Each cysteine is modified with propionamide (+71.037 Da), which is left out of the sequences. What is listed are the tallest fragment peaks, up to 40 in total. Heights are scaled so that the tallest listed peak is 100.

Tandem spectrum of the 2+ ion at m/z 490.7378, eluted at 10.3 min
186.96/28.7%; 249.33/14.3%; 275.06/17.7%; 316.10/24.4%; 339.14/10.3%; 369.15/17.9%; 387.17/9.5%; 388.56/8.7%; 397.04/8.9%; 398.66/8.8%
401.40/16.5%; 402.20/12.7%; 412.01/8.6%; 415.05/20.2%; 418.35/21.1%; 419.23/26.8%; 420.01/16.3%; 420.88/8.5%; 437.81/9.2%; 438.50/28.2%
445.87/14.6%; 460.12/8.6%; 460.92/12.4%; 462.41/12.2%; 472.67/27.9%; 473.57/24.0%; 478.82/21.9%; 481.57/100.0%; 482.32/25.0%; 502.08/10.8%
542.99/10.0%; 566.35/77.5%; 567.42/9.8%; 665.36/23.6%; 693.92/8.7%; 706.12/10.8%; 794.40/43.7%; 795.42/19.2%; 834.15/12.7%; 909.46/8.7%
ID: ADEVQYGAK
ID confidence: near certain
Lower-ranked matches: n/a
Modifications: none; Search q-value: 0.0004; Organism: Eubacterium maltosivorans; Neutral mass: 979.461 Da; Residues whose order the peaks leave open: Q5-Y6, G7-K9
Interpreted peaks: 275.06 y3, 566.35 y5, 665.36 y6, 794.40 y7, 909.46 y8, 186.96 b2, 316.10 b3, 415.05 b4, 706.12 b6, 481.57 precursor-H2O 2+, 567.42 y5 isotope, 795.42 y7 isotope

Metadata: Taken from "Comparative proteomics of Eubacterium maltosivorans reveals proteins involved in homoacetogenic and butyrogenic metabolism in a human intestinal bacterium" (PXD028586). Source species: Eubacterium maltosivorans. Eubacterium maltosivorans, a human intestinal acetogen, was grown on lactate plus acetate, on H2/CO2, or on glucose to find proteins involved in lactate use and in the Wood-Ljungdahl pathway. Cell proteomes from each growth condition (three biological replicates each) were compared. Conditions of this sample: material: cells; time: late exponential phase. Digested with trypsin. Note that the data were acquired on LTQ Orbitrap with CID fragmentation. Fragments were measured at unit resolution, so match them within 0.5 m/z.